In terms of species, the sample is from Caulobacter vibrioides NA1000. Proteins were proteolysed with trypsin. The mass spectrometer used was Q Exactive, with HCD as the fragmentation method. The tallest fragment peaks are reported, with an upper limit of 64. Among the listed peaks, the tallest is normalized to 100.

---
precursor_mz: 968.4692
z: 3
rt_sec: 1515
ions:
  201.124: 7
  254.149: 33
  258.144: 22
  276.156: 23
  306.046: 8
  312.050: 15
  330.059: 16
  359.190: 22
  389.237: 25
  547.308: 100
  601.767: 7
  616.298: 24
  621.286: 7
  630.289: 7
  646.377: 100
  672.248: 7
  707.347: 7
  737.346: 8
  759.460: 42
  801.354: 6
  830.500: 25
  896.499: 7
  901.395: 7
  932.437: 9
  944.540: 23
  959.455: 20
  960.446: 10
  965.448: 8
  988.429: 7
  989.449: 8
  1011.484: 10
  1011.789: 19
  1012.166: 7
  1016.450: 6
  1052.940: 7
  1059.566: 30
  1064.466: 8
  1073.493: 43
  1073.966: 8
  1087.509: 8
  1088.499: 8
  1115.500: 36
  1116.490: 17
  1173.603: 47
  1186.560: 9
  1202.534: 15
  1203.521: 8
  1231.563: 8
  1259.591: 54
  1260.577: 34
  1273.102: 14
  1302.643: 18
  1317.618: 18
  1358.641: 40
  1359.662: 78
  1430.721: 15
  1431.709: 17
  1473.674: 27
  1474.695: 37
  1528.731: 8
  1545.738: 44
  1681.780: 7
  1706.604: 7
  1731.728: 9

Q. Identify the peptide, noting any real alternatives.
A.
  ATVSPMRTDGGWVDAGENDNAIVGTIEK (99%)

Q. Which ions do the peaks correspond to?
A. 201.124 = TV internal; 254.149 = b3-H2O; 258.144 = y2-H2O; 276.156 = y2; 359.190 = b4; 389.237 = y3; 547.308 = y5; 621.286 = b12-H2O^2; 630.289 = b12^2; 646.377 = y6; 707.347 = y14-NH3^2; 737.346 = b14^2; 759.460 = y7; 830.500 = y8; 944.540 = y9; 959.455 = b9; 1059.566 = y10; 1064.466 = b21-NH3^2; 1073.493 = b11; 1173.603 = y11; 1259.591 = b12; 1273.102 = y24^2; 1302.643 = y12; 1358.641 = b13; 1359.662 = y13; 1430.721 = y14; 1473.674 = b14; 1528.731 = y15-NH3; 1545.738 = y15

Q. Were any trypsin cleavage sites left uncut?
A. The number of missed sites is 1: after R7.